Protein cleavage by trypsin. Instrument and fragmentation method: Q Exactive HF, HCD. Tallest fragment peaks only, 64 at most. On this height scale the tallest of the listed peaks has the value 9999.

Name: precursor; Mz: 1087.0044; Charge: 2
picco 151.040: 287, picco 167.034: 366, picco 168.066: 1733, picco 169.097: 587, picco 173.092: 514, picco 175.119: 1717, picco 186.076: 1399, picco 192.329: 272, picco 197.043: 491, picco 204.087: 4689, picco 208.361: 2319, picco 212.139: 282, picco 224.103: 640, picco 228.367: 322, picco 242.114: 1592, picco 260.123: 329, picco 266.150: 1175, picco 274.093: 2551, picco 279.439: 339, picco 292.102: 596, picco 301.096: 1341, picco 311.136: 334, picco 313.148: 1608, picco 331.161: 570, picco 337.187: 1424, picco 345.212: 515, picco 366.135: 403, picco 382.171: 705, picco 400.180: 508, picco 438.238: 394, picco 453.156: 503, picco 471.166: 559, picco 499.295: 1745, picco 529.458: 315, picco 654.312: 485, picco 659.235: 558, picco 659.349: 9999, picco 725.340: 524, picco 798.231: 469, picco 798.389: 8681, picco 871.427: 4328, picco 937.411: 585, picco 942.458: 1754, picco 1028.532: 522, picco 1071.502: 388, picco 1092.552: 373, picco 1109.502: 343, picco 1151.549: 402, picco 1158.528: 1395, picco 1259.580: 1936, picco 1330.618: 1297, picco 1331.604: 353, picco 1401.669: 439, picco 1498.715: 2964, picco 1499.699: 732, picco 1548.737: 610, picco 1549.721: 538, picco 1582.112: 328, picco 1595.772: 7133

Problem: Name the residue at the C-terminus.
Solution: Arginine, written R.

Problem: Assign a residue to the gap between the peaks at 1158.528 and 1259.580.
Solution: The two peaks differ by 101.052; this matches threonine (T), residue mass 101.048.

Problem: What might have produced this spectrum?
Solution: ASTASC[Carbamidomethyl]PPAATSEAPDGPTSAAR
How sure: secure, 99%

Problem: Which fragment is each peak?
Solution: {"175.119": "y1+", "659.349": "y7+", "871.427": "y9+", "942.458": "y10+", "1071.502": "y11+", "1158.528": "y12+", "1259.580": "y13+", "1330.618": "y14+", "1401.669": "y15+", "1498.715": "y16+", "1595.772": "y17+", "798.389": "y17++", "260.123": "b3+", "331.161": "b4+", "242.114": "b3-H2O+", "313.148": "b4-H2O+", "400.180": "b5-H2O+", "169.097": "int PA", "173.092": "int TA", "266.150": "int PPA", "337.187": "int PPAA", "438.238": "int PPAAT"}